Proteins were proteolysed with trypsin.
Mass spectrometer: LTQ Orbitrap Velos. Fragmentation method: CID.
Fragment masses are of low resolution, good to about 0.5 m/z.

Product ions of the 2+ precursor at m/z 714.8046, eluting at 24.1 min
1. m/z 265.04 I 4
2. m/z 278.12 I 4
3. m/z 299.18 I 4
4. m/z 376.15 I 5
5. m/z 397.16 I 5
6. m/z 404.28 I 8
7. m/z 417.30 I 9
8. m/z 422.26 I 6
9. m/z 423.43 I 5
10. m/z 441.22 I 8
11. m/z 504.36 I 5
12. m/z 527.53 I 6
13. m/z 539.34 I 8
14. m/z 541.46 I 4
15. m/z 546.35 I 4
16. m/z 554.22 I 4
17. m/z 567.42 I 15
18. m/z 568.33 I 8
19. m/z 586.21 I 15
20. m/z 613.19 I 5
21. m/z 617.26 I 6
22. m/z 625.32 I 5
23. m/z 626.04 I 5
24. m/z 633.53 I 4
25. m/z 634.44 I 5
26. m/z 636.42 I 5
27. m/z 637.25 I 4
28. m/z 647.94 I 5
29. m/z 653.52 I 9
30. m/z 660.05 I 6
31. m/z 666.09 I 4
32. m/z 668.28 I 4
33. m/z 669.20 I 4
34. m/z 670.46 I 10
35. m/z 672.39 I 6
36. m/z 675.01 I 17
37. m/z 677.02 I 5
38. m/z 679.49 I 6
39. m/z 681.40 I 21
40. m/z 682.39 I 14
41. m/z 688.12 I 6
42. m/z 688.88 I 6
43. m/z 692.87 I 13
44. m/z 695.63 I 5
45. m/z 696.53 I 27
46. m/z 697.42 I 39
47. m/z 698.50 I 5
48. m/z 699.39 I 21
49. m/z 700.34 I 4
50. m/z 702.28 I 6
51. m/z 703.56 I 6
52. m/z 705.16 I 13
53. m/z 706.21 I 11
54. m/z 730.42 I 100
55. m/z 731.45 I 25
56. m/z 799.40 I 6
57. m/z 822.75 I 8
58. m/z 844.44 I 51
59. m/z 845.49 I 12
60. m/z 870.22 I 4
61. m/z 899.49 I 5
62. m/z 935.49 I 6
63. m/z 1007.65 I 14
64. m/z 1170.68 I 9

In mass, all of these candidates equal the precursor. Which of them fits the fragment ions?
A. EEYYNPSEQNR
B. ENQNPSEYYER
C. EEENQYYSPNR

(A)

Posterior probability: 0.99
Peak labels:
ion	m/z
y6	730.42
y7	844.44
y6 13C	731.45
b5-H2O	681.40
b5	699.39
b4-H2O	567.42
y8	1007.65
y7 13C	845.49
y3	417.30
y9	1170.68
b3-H2O	404.28
b3	422.26
y8^2+	504.36
y4	546.35
b5 13C	700.34